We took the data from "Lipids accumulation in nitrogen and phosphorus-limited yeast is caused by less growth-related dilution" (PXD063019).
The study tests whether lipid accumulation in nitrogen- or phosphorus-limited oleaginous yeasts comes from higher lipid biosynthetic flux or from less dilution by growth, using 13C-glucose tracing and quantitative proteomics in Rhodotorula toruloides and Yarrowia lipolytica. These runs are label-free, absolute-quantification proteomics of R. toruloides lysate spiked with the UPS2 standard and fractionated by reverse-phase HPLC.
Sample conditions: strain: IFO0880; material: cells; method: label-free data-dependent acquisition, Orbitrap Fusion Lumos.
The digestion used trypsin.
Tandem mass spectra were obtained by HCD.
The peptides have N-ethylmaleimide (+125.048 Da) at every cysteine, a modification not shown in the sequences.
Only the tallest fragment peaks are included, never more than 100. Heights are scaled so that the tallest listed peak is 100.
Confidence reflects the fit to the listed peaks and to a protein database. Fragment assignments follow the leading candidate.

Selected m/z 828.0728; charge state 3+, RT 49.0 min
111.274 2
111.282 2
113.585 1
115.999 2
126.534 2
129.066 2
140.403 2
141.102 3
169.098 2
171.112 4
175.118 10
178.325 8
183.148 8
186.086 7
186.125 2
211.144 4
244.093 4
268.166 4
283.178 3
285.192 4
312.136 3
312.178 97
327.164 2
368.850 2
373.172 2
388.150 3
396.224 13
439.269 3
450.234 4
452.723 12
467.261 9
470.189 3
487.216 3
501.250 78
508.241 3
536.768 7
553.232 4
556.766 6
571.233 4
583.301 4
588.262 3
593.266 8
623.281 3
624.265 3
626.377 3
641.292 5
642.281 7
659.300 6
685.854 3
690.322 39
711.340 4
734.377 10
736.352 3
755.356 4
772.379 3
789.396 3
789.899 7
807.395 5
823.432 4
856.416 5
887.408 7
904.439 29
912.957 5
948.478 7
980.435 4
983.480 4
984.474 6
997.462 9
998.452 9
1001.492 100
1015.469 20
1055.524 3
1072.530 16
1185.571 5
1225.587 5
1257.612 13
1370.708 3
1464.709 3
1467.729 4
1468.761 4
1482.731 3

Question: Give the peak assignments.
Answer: 141.102 -> int AP-CO, 169.098 -> int AP, 171.112 -> b2, 175.118 -> y1, 183.148 -> int PL-CO, 186.086 -> int GQ, 211.144 -> int PL, 244.093 -> int DQ, 268.166 -> int PLG, 312.178 -> y2, 373.172 -> b4, 396.224 -> int QPLG, 452.723 -> y8(2+), 467.261 -> int PLGQA, 470.189 -> b5-NH3, 487.216 -> b5, 501.250 -> y9(2+), 536.768 -> y10(2+), 571.233 -> b6-NH3, 583.301 -> y5, 588.262 -> b6, 593.266 -> int PAH[Oxidation]GVD, 641.292 -> b7-H2O, 642.281 -> b7-NH3, 659.300 -> b7, 685.854 -> y13(2+), 734.377 -> y14(2+), 736.352 -> y6, 755.356 -> b8-NH3, 772.379 -> b8, 789.396 -> y15-H2O(2+), 789.899 -> y15-NH3(2+), 807.395 -> y7, 887.408 -> b9, 904.439 -> y8, 983.480 -> y9-H2O, 984.474 -> y9-NH3, 997.462 -> b10-H2O, 998.452 -> b10-NH3, 1001.492 -> y9, 1015.469 -> b10, 1055.524 -> y20(2+), 1072.530 -> y10, 1257.612 -> y12, 1370.708 -> y13, 1464.709 -> b15-NH3

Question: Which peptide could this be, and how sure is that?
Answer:
1) LGSDNTALDQPLGQAPPAH[Oxidation]GVDHR (good)

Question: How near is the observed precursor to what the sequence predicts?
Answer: The error is -1.2 ppm, given a calculated m/z of 828.0738.

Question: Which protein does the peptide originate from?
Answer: NADH-ubiquinone oxidoreductase 78 kDa subunit, mitochondrial (FGENESH: predicted gene_3.235, A0A0K3CAL9, Rhodotorula toruloides), residues 393 to 416; number of other genes with the same peptide: 2.

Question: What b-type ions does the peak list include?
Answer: b2, b4, b5, b6, b7, b8, b9 and b10.

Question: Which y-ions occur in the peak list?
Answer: y1, y2, y5, y6, y7, y8, y9, y10, y12, y13, y14 and y20.